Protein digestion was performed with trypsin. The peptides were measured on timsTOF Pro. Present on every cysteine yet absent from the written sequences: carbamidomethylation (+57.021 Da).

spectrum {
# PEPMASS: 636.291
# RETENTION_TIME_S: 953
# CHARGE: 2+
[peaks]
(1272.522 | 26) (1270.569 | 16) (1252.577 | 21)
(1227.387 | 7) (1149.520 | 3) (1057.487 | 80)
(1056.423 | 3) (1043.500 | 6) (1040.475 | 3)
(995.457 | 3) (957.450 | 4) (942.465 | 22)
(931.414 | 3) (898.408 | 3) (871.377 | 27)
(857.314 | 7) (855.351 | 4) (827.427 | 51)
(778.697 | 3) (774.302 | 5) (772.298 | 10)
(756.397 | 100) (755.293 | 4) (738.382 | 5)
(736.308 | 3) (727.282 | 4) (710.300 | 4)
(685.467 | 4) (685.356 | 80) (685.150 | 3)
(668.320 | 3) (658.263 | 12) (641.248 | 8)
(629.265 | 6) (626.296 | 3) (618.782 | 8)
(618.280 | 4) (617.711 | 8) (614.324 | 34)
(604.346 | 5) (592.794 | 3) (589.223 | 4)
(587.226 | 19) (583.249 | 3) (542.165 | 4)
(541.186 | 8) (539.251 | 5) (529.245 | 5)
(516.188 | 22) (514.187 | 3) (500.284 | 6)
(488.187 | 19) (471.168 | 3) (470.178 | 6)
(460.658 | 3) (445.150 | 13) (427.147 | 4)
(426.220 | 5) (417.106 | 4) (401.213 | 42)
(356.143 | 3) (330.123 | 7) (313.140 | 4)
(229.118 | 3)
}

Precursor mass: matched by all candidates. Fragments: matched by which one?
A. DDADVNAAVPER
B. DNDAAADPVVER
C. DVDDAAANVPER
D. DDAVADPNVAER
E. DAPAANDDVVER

C, that is, DVDDAAANVPER. How many b and y ions match? 6 for A, 0 for B, 16 for C, 2 for D and 0 for E.

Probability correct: 99%
Matched peaks:
- y7, 756.397
- y10, 1057.487
- y6, 685.356
- y8, 827.427
- y3, 401.213
- y5, 614.324
- b9, 871.377
- y9, 942.465
- b5, 516.188
- b6, 587.226
- b4, 445.150
- b7, 658.263
- b8, 772.298
- b3, 330.123
- y4, 500.284
- y10++, 529.245
- y7-H2O, 738.382
- b8-NH3, 755.293
- b4-H2O, 427.147
- y10-NH3, 1040.475
- y6-NH3, 668.320